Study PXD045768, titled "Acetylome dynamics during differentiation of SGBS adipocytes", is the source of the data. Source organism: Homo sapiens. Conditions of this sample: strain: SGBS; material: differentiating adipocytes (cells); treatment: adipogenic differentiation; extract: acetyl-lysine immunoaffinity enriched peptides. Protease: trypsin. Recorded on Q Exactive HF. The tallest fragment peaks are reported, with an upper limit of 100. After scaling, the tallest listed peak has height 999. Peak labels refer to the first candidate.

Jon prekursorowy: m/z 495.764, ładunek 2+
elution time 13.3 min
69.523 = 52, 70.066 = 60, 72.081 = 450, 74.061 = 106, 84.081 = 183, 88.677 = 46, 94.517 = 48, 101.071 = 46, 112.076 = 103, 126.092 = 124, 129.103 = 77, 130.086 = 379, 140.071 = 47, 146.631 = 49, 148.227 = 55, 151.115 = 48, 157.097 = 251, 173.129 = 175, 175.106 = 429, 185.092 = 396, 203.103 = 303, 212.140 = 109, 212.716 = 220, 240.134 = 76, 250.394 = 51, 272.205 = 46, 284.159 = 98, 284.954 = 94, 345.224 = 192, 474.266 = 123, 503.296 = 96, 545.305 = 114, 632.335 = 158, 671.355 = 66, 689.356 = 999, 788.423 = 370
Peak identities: y2 +K(+42.01)R = 345.224, y3 +E = 474.266, y4 +A = 545.305, y5 +S = 632.335, y6 +G = 689.356, y7 +V = 788.423, b2 +TT = 203.103, b2-H2O = 185.092, b3-H2O = 284.159, a1 = 74.061, a2 = 175.106, internal VG-CO = 129.103, internal VG = 157.097, Imm-V = 72.081, Imm-K(ac)-NH3 = 126.092
Leading candidate: TTVGSAEK(+42.01)R [99%]
PTMs: acetylation on K8 | Formula: C40H71N13O16 | Calculated mass: 989.5142 Da | Explained intensity: 67% | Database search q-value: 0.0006 | Source protein: Fatty acid synthase (FASN, P49327) | Position in protein: 1697-1705 | Protein's organism: Homo sapiens | Cleavage: one end was not made by the enzyme | Residues whose order the peaks leave open: K8-R9